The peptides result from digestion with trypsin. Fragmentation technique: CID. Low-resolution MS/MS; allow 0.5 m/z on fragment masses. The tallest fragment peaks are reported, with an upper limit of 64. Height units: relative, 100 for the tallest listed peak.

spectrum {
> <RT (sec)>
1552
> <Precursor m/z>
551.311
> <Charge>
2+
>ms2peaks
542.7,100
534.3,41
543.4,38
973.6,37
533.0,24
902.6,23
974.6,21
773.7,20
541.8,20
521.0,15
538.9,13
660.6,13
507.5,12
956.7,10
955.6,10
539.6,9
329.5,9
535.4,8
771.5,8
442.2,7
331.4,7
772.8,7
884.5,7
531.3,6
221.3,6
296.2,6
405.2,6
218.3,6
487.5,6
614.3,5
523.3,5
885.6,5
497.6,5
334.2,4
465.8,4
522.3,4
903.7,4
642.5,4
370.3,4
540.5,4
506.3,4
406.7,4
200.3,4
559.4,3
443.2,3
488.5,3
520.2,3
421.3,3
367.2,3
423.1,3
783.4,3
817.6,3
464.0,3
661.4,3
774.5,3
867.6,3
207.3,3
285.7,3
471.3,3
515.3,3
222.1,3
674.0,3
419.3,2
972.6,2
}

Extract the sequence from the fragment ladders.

The precursor is at m/z 551.311, its charge is 2+, and its neutral mass is 1100.607 Da.

For the y series, read from the C-terminus and start from water plus a proton (19.018):
y2 218.3: +199.3 = perhaps A + K/Q (order unknown)
y3 331.4: +113.1 = L/I
y5 531.3: +199.9 = perhaps A + E, or C + P, or L/I + S, or T + V (order unknown)
y6 660.6: +129.3 = E
y7 773.7: +113.1 = L/I
y8 902.6: +128.9 = E
y9 973.6: +71.0 = A
Beyond the last y ion, up to the whole peptide (MH+): 128.0 = K/Q

b series, reading in from the N-terminus, initial value a proton (1.007):
b? 329.5: +328.5 = an unresolved gap
b? 771.5: +442.0 = an unresolved gap
b? 955.6: +184.1 = perhaps A + L/I, or P + S (order unknown)
Gap from the last b ion to MH+ - H2O: 128.0 = K/Q

From b 955.6, y 218.3 and the neutral mass: 71.3 = A

From these steps alone: (K/Q)AELE[gap 199.9]LA(K/Q). Mass does not tell L from I, so L stands for either.

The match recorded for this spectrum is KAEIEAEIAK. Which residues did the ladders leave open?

The gap of 199.9 is AE, calculated 200.080.
Whole peptide: calculated 1100.608 Da, measured 1100.607.

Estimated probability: 0.99
Interpreted peaks:
y2 218.3
b3 329.5
y3 331.4
y5 531.3
precursor-H2O++ 542.7
y6 660.6
y6 M+1 661.4
b7 771.5
y7 773.7
y7 M+1 774.5
b8-NH3 867.6
y8 902.6
y8 M+1 903.7
b9 955.6
y9-NH3 956.7
y9 973.6
y9 M+1 974.6